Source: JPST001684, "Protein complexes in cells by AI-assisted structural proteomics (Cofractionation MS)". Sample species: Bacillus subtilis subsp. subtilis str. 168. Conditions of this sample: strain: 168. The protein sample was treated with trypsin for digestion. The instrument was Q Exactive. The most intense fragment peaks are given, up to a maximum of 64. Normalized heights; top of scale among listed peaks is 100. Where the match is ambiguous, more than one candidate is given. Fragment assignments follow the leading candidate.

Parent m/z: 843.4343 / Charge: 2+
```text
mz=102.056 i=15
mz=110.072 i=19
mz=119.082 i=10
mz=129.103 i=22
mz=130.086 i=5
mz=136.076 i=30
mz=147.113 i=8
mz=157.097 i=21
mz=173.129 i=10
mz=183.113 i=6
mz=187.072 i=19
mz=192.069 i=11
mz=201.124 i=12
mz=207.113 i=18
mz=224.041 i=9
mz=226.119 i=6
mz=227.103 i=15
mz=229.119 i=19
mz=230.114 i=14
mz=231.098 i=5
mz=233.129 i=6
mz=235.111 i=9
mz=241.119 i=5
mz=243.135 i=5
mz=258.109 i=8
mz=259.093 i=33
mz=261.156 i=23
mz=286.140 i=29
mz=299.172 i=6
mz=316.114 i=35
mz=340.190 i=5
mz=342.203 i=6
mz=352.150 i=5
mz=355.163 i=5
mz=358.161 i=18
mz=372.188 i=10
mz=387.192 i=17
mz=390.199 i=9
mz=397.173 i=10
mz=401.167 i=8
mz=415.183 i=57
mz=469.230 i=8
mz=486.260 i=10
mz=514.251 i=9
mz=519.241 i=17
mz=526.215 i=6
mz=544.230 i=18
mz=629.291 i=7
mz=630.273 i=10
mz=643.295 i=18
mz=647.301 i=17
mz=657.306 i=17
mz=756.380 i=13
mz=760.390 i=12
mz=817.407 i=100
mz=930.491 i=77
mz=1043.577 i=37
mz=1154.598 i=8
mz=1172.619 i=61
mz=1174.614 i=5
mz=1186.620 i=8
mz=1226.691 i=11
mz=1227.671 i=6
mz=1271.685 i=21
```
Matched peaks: no ion series assigned
Proposed peptide: no confident match
Measured neutral mass: 1684.854 Da